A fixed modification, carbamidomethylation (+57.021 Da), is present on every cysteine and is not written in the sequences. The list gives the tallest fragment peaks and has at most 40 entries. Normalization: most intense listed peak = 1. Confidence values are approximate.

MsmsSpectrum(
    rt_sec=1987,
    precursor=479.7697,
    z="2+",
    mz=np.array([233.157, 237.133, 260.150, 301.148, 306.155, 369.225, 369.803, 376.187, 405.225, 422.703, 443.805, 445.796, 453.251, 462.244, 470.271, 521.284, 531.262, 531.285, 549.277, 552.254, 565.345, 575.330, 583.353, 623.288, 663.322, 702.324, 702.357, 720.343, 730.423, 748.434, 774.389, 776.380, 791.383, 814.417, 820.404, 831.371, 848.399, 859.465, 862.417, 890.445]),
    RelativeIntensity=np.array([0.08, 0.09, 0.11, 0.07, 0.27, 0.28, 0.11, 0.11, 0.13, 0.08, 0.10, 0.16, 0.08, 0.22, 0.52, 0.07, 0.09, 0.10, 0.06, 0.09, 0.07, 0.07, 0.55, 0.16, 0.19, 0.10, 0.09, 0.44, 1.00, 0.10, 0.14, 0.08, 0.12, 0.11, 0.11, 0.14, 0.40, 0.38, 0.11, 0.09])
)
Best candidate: VEFLTPPR (near certain)
Modified residues: none
Chemical formula: C45H71N11O12
Theoretical neutral mass: 957.5284 Da
Protein: Tim44-like domain protein (CCNA_03857, A0A0H3CE89)
Taxon: Caulobacter vibrioides
Precursor neutral mass: 957.525 Da
Residues the ladder does not order: P6-R8
Fragment ions: {"369.225": "y3 +PPR", "470.271": "y4 +T", "583.353": "y5 +L", "730.423": "y6 +F", "859.465": "y7 +E", "376.187": "b3 +VEF", "565.345": "y5-H2O"}

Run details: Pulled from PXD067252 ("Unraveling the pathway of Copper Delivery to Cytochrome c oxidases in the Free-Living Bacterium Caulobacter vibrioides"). The biological material was derived from Caulobacter vibrioides NA1000. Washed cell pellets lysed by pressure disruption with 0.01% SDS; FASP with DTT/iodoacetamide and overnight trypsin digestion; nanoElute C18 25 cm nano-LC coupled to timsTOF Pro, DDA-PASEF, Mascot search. The sample: strain: NA1000; material: whole cells. The digestion used trypsin. Acquisition was done on timsTOF Pro.